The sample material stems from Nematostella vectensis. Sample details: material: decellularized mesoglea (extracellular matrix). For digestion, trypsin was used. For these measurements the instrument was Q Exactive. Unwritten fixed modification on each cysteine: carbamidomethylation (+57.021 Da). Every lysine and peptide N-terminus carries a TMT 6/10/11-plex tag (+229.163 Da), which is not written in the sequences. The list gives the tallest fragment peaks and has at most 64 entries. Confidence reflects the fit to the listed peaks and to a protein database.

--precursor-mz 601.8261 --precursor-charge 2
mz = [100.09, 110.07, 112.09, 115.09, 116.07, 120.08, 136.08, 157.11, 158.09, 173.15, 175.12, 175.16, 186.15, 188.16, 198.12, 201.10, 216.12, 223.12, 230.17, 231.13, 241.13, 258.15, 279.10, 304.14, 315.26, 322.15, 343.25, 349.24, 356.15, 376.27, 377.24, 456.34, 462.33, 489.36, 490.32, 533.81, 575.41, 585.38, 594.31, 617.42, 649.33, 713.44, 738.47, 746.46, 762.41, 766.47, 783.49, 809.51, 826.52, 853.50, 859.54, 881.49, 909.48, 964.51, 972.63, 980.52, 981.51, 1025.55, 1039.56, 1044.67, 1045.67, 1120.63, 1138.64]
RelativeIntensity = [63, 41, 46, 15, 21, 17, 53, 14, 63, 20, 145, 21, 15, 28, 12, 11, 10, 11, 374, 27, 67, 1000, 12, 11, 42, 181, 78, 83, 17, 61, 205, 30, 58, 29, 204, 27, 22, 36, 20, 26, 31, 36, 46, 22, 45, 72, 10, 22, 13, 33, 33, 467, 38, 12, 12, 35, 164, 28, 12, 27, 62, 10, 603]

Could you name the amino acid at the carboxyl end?
R = arginine.

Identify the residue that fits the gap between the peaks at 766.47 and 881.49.
The two peaks differ by 115.02; this matches aspartate (D), residue mass 115.03.

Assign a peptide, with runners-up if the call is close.
FILYDM(ox)R (prob. 0.98)

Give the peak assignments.
imm R-NH3 = 112.09, imm F = 120.08, imm Y = 136.08, y(1)-H2O = 157.11, y(1)-NH3 = 158.09, y(1) = 175.12, intact tag = 230.17, y(2)-CH4SO = 258.15, y(2)-H2O = 304.14, y(2) = 322.15, a(1) = 349.24, b(1) = 377.24, a(2) = 462.33, b(2) = 490.32, a(3) = 575.41, y(5)-CH4SO = 649.33, a(4) = 738.47, y(6)-CH4SO = 762.41, b(4) = 766.47, a(5) = 853.50, b(5) = 881.49

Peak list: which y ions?
y1 and y2.